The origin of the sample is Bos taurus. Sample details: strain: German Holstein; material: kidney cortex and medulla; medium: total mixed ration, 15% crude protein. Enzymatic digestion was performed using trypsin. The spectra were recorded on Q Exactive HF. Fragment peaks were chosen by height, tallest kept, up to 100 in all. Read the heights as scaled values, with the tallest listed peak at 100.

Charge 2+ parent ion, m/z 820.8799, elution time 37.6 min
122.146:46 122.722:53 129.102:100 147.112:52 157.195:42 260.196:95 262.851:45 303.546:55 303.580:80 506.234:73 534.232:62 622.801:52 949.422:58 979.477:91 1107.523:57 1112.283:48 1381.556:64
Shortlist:
1) [-17.0265]-QGVEHQC[+71.0371]LSSEELK | high
Mods: cyclisation to pyroglutamate on the N-terminus and propionamide on C7
Calculated monoisotopic mass: 1639.7512 Da
Precursor mass error: -3.6 ppm
Explained intensity: 66%
Bonds covered: 6 of 13
Protein match: Peroxisomal sarcosine oxidase (PIPOX, Q29RU9)
Location: 113-126
Neutral mass: 1639.745 Da
Identified fragments: y1-H2O at 129.10, y1 at 147.11, y2 at 260.20, a5 at 506.23, b5 at 534.23, y10^2+ at 622.80, b8 at 949.42, y8 at 979.48, y9 at 1107.52, b12 at 1381.56